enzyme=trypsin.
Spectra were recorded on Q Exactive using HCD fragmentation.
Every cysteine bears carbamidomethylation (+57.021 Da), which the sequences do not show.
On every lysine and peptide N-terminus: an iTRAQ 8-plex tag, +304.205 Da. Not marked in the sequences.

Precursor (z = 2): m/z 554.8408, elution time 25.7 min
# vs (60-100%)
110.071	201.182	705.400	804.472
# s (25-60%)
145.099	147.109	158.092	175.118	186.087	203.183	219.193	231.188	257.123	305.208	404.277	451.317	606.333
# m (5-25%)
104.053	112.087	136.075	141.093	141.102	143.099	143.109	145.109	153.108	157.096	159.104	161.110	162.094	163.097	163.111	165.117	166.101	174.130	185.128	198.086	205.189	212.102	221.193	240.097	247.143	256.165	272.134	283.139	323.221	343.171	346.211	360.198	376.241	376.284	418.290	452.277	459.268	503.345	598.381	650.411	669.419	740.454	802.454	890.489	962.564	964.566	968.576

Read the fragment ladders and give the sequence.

Precursor record: m/z 554.8408 | charge 2+ | neutral mass 1107.667 Da.

y fragments, read from the C-terminus, starting with one water and one proton (19.018):
y1 175.118: +156.100 = R
y3 360.198: +185.080 = a gap, perhaps A + N, or G + Q
y4 459.268: +99.070 = V
y5 606.333: +147.065 = F
y6 705.400: +99.067 = V
End of the y ladder to MH+: 403.27 = V with the terminal +304.21

The b ions, taken from the N-terminus, build up from a proton (1.007):
b1 404.277: +403.270 = V with the terminal +304.21
b2 503.345: +99.068 = V
b3 650.411: +147.066 = F

So far the sequence reads VVFV[185.080]R, with masses in place of the unread parts.

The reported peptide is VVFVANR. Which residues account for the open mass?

AN weighs 185.080, for the gap of 185.080.
Its calculated mass is 1107.671 Da, and the precursor gives 1107.667.

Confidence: 0.98
Fragment annotation: [(705.40, "y6"), (175.12, "y1"), (404.28, "b1"), (305.21, "whole tag"), (606.33, "y5"), (158.09, "y1-NH3"), (650.41, "b3"), (272.13, "y2-NH3"), (346.21, "internal VFV"), (343.17, "y3-NH3"), (503.35, "b2"), (112.09, "immonium R-NH3"), (360.20, "y3"), (376.28, "a1"), (459.27, "y4")]